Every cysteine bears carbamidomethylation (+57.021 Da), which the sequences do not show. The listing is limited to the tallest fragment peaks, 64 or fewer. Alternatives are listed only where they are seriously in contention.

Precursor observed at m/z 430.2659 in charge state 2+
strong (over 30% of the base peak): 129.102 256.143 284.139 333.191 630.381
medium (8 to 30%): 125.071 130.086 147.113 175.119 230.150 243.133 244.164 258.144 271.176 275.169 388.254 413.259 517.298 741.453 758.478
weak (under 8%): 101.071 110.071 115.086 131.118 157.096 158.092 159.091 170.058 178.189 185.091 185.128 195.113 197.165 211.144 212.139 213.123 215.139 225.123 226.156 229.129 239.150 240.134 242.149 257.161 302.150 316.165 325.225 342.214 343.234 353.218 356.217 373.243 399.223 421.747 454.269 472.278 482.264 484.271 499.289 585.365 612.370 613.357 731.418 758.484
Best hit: TKLEIQK - uncertain; or TKLELQK - outside chance
These differ only by I and L, which have the same mass.
Measured neutral mass: 858.517 Da
Identified fragments for the first candidate: 129.102 = y1-H2O, 630.381 = y5, 147.113 = y1, 388.254 = y3, 517.298 = y4, 230.150 = b2, 258.144 = y2-NH3, 275.169 = y2, 130.086 = y1-NH3, 741.453 = y6-NH3, 758.478 = y6, 257.161 = y2-H2O, 356.217 = internal-LEI, 212.139 = b2-H2O, 613.357 = y5-NH3, 499.289 = y4-H2O, 101.071 = imm. Q, 343.234 = b3, 325.225 = b3-H2O, 213.123 = b2-NH3, 472.278 = b4, 585.365 = b5, 454.269 = b4-H2O, 612.370 = y5-H2O

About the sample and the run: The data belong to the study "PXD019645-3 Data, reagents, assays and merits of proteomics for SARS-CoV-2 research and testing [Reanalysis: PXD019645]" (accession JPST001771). Sample conditions: material: cells. Proteins were subjected to digestion with trypsin. Which instrument? Orbitrap Fusion Lumos.